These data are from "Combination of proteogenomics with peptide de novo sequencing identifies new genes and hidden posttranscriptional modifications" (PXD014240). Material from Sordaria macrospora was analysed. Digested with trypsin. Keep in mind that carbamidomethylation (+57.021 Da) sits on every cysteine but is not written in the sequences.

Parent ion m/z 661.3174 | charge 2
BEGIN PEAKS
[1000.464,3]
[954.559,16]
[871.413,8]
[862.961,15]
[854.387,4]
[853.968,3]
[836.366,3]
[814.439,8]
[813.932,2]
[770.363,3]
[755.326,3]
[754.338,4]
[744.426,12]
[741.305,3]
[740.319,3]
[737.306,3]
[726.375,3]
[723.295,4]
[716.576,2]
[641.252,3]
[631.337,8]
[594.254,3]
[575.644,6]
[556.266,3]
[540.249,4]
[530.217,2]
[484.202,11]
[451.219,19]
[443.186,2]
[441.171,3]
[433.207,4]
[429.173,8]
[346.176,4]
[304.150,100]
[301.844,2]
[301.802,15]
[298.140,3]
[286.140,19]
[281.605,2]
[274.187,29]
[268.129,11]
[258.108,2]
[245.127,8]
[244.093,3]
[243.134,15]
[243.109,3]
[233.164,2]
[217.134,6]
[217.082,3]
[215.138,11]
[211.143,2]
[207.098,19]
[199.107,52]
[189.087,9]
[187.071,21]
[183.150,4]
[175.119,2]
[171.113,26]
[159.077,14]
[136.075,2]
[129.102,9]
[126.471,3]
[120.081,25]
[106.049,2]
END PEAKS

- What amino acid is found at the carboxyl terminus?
  S (serine).

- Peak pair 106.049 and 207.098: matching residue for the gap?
  Observed difference: 101.049. Matching residue: threonine (T). Residue mass: 101.048.

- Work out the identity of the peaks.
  {"106.049": "y1", "207.098": "y2", "304.150": "y3", "451.219": "y4", "243.134": "b2", "556.266": "b5", "871.413": "b8", "189.087": "y2-H2O", "286.140": "y3-H2O", "433.207": "y4-H2O", "754.338": "b7-H2O", "755.326": "b7-NH3", "854.387": "b8-NH3", "1000.464": "b9-H2O", "215.138": "a2", "171.113": "int(PT-CO)", "199.107": "int(PT)", "217.082": "int(DT)", "217.134": "int(FP-CO)", "243.109": "int(NQ)", "244.093": "int(QD)", "245.127": "int(FP)", "346.176": "int(FPT)", "429.173": "int(ANQD)", "443.186": "int(EANQ)", "120.081": "Imm-F"}

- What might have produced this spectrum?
  IEANQDTVFPTS [0.99]

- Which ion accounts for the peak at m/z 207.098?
  m/z 207.098 represents y2, namely the last 2 residues (TS), charge 1+.

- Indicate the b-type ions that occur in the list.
  b2, b5 and b8.

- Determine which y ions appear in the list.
  y1, y2, y3 and y4.

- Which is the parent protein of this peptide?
  Peptidase A1 domain-containing protein (SMACR_07843, A0A8S8ZLD4), residues 446 to 457.